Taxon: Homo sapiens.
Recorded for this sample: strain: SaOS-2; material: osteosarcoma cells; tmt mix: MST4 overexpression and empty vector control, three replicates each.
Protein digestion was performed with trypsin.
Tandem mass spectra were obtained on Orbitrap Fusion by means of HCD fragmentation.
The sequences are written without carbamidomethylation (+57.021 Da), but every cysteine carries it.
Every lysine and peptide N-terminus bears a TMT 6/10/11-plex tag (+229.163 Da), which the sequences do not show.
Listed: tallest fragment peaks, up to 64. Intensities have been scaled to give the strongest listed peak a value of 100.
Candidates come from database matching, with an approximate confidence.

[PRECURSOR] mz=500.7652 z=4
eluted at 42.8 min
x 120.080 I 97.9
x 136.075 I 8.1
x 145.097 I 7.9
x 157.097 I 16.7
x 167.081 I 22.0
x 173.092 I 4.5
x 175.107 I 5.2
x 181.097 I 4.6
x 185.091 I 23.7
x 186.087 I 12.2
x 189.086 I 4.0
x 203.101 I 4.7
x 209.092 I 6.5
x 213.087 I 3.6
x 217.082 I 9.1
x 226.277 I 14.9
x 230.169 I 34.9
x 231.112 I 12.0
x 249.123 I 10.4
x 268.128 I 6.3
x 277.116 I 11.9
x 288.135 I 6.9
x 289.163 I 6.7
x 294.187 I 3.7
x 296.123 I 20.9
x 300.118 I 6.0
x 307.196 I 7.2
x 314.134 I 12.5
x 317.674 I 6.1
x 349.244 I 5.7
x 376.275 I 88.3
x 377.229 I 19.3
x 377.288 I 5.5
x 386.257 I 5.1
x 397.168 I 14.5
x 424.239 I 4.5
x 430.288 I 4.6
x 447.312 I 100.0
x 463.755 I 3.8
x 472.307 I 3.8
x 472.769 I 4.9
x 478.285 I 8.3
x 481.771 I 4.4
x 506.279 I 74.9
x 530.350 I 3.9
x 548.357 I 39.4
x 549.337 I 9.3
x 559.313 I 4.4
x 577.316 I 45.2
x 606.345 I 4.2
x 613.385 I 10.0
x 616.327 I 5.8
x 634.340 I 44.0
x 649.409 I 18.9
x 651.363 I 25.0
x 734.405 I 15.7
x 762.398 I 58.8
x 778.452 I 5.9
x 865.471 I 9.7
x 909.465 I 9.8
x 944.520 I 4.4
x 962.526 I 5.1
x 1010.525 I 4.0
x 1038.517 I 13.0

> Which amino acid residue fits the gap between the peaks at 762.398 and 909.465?
The gap comes to 147.067. The residue that fits is phenylalanine (F), residue mass 147.068.

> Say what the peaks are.
447.312 = y2, 120.080 = imm F, 376.275 = y1, 506.279 = b2, 762.398 = b5, 577.316 = b3, 634.340 = b4, 548.357 = y3, 230.169 = tag ion, 185.091 = int. PS, 167.081 = int. PS-H2O, 296.123 = int. EPS-H2O, 649.409 = y4, 157.097 = int. PS-CO, 734.405 = a5, 1038.517 = b7, 314.134 = int. EPS, 186.087 = int. GQ, 277.116 = int. FE, 249.123 = int. FE-CO, 909.465 = b6, 865.471 = y6, 217.082 = int. SE, 478.285 = a2, 145.097 = int. TA-CO, 778.452 = y5, 616.327 = b4-H2O, 349.244 = a1, 175.107 = int. TT-CO, 962.526 = y7, 472.769 = y7-H2O²⁺, 203.101 = int. TT, 430.288 = y2-NH3, 173.092 = int. TA, 424.239 = y6-H2O²⁺, 481.771 = y7²⁺, 944.520 = y7-H2O, 559.313 = b3-H2O, 606.345 = a4, 189.086 = int. SE-CO, 530.350 = y3-H2O

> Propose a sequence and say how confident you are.
FEAGQFEPSETTAK
Match probability: 99%